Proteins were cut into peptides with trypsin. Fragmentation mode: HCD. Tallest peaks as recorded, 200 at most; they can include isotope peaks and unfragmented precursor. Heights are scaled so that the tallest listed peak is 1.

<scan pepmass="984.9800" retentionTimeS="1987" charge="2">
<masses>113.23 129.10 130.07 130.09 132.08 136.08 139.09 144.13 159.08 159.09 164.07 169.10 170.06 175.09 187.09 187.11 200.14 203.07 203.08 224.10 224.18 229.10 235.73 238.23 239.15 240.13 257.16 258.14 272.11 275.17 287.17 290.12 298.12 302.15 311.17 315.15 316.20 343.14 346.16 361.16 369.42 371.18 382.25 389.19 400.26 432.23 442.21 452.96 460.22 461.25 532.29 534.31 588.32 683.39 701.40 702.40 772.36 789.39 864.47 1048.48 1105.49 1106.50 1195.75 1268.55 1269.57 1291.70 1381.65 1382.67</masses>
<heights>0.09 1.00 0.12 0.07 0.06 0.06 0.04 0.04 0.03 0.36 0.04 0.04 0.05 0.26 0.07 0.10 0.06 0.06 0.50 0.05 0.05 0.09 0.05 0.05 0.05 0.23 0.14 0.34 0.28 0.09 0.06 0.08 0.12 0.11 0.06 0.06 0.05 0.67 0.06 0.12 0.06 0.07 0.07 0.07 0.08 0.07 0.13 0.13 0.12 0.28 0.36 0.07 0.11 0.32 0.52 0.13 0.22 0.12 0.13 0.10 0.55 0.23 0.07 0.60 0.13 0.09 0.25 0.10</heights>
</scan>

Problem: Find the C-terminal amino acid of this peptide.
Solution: K, lysine.

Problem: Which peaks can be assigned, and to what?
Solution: 275.17 [y2 +QK], 461.25 [y3 +W], 532.29 [y4 +A], 789.39 [y6 +QE], 1048.48 [y9 +SGD], 1105.49 [y10 +G], 1268.55 [y11 +Y], 1381.65 [y12 +L], 203.08 [b2 +MA], 302.15 [b3 +V], 389.19 [b4 +S], 460.22 [b5 +A], 588.32 [b6 +K], 701.40 [b7 +L], 864.47 [b8 +Y], 129.10 [y1-H2O], 130.09 [y1-NH3], 257.16 [y2-H2O], 258.14 [y2-NH3], 772.36 [y6-NH3], 371.18 [b4-H2O], 442.21 [b5-H2O], 683.39 [b7-H2O], 175.09 [a2], 432.23 [a5], 159.08 [int SA], 169.10 [int VS-H2O], 187.11 [int VS], 200.14 [int AK], 287.17 [int SAK], 315.15 [int WQ], 400.26 [int SAKL], 136.08 [imm Y], 159.09 [imm W], 702.40 [b7 iso1], 1106.50 [y10 iso1]

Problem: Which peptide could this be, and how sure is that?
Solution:
- MAVSAKLYGSGDQEAWQK (99%)

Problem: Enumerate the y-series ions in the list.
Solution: y2, y3, y4, y6, y9, y10, y11 and y12.

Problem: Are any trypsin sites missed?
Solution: Missed sites: 1, after K6.